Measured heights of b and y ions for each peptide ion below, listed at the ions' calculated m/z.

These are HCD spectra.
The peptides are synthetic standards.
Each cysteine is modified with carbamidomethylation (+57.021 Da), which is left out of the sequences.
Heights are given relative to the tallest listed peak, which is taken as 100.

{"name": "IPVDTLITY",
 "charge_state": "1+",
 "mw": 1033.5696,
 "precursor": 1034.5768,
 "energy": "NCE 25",
 "peak_list": [[211.144, 2, "b2+"], [283.129, 2, "y2+"], [310.213, 3, "b3+"], [396.213, 1, "y3+"], [425.239, 10, "b4+"], [526.287, 46, "b5+"], [639.371, 100, "b6+"], [752.455, 58, "b7+"], [853.503, 14, "b8+"], [921.493, 4, "y8+"]]}

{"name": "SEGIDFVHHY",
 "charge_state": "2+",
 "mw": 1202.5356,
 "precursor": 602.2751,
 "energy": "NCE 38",
 "peak_list": [[182.081, 4, "y1+"], [217.082, 84, "b2+"], [274.103, 84, "b3+"], [319.140, 100, "y2+"], [351.672, 2, "y5++"], [387.187, 2, "b4+"], [409.185, 4, "y6++"], [456.199, 61, "y3+"], [494.238, 2, "y8++"], [502.214, 1, "b5+"], [555.267, 12, "y4+"], [702.336, 16, "y5+"], [817.363, 32, "y6+"], [930.447, 3, "y7+"], [987.468, 16, "y8+"]]}

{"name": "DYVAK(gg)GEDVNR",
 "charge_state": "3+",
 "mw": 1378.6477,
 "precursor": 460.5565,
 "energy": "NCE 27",
 "peak_list": [[175.119, 5, "y1+"], [252.132, 2, "y4++"], [279.098, 49, "b2+"], [289.162, 10, "y2+"], [345.164, 1, "y6++"], [378.166, 9, "b3+"], [388.230, 16, "y3+"], [449.203, 2, "b4+"], [466.233, 56, "y7++"], [501.752, 65, "y8++"], [503.257, 26, "y4+"], [551.286, 52, "y9++"], [632.300, 10, "y5+"], [632.818, 1, "y10++"], [689.321, 100, "y6+"], [931.459, 12, "y7+"], [1002.496, 4, "y8+"]]}

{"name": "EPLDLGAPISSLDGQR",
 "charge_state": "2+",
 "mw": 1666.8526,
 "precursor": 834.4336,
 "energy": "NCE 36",
 "peak_list": [[175.119, 14, "y1+"], [227.103, 4, "b2+"], [303.178, 2, "y2+"], [360.199, 74, "y3+"], [455.214, 3, "b4+"], [475.226, 5, "y4+"], [486.759, 2, "y9++"], [588.310, 3, "y5+"], [625.319, 2, "b6+"], [675.342, 6, "y6+"], [762.374, 21, "y7+"], [875.458, 7, "y8+"], [972.511, 100, "y9+"], [1043.548, 16, "y10+"], [1100.569, 55, "y11+"], [1213.654, 19, "y12+"], [1328.680, 14, "y13+"], [1441.765, 4, "y14+"]]}

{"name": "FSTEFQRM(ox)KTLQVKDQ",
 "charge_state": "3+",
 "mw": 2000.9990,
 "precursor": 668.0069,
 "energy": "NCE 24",
 "peak_list": [[806.911, 100, "b13++"], [870.959, 100, "b14++"], [884.457, 100, "y14++"], [928.472, 100, "b15++"]]}

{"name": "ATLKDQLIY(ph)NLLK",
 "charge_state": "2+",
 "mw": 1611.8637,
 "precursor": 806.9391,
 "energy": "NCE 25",
 "peak_list": [[147.113, 29, "y1+"], [173.092, 4, "b2+"], [260.197, 28, "y2+"], [414.271, 6, "b4+"], [487.324, 13, "y4+"], [529.298, 31, "b5+"], [563.781, 4, "b9++"], [620.802, 27, "b10++"], [657.357, 20, "b6+"], [664.355, 74, "y10++"], [677.344, 29, "b11++"], [720.897, 56, "y11++"], [730.354, 45, "y5+"], [770.441, 23, "b7+"], [771.421, 15, "y12++"], [843.438, 45, "y6+"], [883.525, 30, "b8+"], [956.522, 35, "y7+"], [1084.580, 16, "y8+"], [1199.607, 100, "y9+"], [1240.597, 6, "b10+"], [1327.702, 7, "y10+"], [1353.681, 23, "b11+"], [1466.766, 17, "b12+"]]}

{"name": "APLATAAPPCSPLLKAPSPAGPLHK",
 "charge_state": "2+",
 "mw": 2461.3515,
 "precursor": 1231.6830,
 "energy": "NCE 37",
 "peak_list": [[169.097, 40, "b2+"], [282.181, 100, "b3+"], [284.172, 38, "y2+"], [353.218, 37, "b4+"], [454.266, 47, "b5+"], [494.309, 18, "y4+"], [525.303, 61, "b6+"], [551.330, 48, "y5+"], [596.340, 26, "b7+"], [719.420, 69, "y7+"], [806.452, 16, "y8+"], [885.490, 32, "y17++"], [903.505, 77, "y9+"], [934.017, 59, "y18++"], [956.522, 20, "b20++"], [974.542, 62, "y10+"], [1102.637, 27, "y11+"], [1425.858, 35, "y14+"], [1512.890, 11, "y15+"], [1769.973, 15, "y17+"], [1867.026, 35, "y18+"]]}

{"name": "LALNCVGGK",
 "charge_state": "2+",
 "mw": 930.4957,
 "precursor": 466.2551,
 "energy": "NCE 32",
 "peak_list": [[147.113, 22, "y1+"], [185.128, 77, "b2+"], [204.134, 7, "y2+"], [261.156, 42, "y3+"], [298.213, 3, "b3+"], [317.652, 1, "y6++"], [360.224, 25, "y4+"], [374.195, 10, "y7++"], [409.713, 1, "y8++"], [412.255, 1, "b4+"], [520.255, 34, "y5+"], [634.298, 77, "y6+"], [747.382, 100, "y7+"], [818.419, 61, "y8+"]]}